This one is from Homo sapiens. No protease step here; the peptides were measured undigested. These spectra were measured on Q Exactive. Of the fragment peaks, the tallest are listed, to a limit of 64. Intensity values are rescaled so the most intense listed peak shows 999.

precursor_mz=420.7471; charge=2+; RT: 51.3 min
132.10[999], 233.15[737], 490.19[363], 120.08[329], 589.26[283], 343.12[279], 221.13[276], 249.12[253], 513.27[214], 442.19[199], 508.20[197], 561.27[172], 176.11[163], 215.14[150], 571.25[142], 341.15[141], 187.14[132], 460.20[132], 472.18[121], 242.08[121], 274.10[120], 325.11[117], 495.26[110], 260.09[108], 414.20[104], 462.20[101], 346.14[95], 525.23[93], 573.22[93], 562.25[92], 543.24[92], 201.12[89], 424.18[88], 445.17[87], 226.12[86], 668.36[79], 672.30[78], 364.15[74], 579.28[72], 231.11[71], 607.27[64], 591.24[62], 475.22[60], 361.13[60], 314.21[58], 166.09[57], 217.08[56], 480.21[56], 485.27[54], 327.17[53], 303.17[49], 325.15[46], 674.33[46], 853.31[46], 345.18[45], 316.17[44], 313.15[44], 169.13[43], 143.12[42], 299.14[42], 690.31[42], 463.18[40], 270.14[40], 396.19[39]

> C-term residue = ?
It is leucine or isoleucine (L/I).

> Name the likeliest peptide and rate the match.
APSGTVPVL
Match probability: 0.95

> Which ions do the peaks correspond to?
- y1, 132.10
- b4, 313.15
- b5-H2O, 396.19
- b5, 414.20
- a6, 485.27
- b6-H2O, 495.26
- b6, 513.27

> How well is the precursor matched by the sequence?
Computed m/z 420.7449, giving +5.2 ppm error.

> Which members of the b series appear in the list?
b4, b5 and b6.

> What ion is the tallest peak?
Peak at m/z 132.10, assigned y1: the last residue (L), charge 1+.